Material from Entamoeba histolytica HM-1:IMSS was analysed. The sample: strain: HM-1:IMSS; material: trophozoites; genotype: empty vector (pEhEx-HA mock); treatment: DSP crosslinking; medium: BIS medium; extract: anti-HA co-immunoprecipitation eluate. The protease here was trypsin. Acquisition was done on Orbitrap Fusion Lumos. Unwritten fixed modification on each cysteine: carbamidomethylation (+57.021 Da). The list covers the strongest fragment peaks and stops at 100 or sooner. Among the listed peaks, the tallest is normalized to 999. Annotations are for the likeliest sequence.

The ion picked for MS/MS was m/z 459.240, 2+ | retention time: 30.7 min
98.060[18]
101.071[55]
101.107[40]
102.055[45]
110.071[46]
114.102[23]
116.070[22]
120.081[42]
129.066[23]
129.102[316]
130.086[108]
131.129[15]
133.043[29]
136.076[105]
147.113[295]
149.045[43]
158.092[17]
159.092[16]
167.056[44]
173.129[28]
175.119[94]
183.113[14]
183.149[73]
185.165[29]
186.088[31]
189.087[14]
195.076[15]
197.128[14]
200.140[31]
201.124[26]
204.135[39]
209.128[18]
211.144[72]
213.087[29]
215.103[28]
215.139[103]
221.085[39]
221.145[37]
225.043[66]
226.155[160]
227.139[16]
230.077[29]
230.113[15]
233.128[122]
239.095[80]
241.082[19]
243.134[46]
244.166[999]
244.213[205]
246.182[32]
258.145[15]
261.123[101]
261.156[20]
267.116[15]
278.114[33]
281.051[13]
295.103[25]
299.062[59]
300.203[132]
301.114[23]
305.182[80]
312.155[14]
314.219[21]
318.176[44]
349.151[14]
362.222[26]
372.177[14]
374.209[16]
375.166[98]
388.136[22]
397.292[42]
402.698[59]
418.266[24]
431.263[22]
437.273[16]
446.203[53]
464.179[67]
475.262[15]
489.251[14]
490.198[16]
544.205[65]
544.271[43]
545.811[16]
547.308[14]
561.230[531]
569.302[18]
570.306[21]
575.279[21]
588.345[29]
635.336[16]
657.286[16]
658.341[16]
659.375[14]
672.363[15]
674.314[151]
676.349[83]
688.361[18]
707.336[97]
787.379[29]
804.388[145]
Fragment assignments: y1 +K (147.113); y2 +P (244.166); y5 +NAD (544.271); y6 +Y (707.336); y7 +P (804.388); y7^2 (402.698); b2 +IP (211.144); b3 +Y (374.209); b6 +NAD (674.314); y1-H2O (129.102); y1-NH3 (130.086); y2-H2O (226.155); y2-NH3 (227.139); b6-NH3 (657.286); a2 (183.149); internal-NAD (301.114); internal-YNA (349.151); internal-PYN (375.166); internal-PYNA (446.203); internal-YNAD (464.179); internal-PYNAD (561.230); imm(K) (101.107); imm(Y) (136.076)
Interpretation: IPYNADPK
Confidence: 0.98
Theoretical neutral mass: 916.4654 Da
Backbone bonds with an ion: 5 of 7
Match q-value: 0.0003
Protein match: Sulfate adenylyltransferase (AS, O76156)
Order not fixed by the main ion series: N4-D6